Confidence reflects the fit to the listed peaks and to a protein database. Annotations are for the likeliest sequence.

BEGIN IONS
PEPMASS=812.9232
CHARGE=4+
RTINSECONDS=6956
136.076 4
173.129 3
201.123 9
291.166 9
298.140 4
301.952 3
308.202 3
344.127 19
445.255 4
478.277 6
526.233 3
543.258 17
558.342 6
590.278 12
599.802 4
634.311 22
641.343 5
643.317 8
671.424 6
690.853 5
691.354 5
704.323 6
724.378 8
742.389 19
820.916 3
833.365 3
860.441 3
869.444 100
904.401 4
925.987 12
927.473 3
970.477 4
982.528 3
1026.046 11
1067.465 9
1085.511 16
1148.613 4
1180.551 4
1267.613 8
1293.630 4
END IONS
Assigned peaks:
y3 +SGK 291.166
y6 +PSD 590.278
y7 +N 704.323
y8 +E 833.365
y9 +A 904.401
y10 +Y 1067.465
y11 +I 1180.551
y12 +L 1293.630
y15++ +PLH 820.916
y16++ +P 869.444
y17++ +L 925.987
y18++ +L 982.528
y19++ +S 1026.046
b5 478.277
b6 +Y 641.343
b7 +T 742.389
b9 +PM 970.477
b10 +D 1085.511
b10++ 543.258
b11++ +I 599.802
b12++ +S 643.317
y16-H2O++ 860.441
b7-H2O 724.378
b12-H2O 1267.613
b12-H2O++ 634.311
b13-H2O++ 690.853
int. IS-CO 173.129
int. IS 201.123
int. PMD 344.127
int. PPLH 445.255
int. PPLHL 558.342
int. PPLHLI 671.424
imm. Y 136.076
b13-H2O++ 13C 691.354
Sequences that fit:
* LGHGIYTPMDISLLPPLHLIYAENPSDSGK (confidence 0.99)
Theoretical neutral mass: 3247.6587 Da
Error: +1.5 ppm
Intensity explained: 94%
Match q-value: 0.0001
Measured neutral mass: 3247.664 Da
Residues the ladder does not order: L1-I5, P8-M9, P16-H18, P25-D27, S28-K30

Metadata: The sample derives from Arabidopsis thaliana. Protein digestion was performed with trypsin. Instrument used: Q Exactive HF. Fragmentation used: HCD.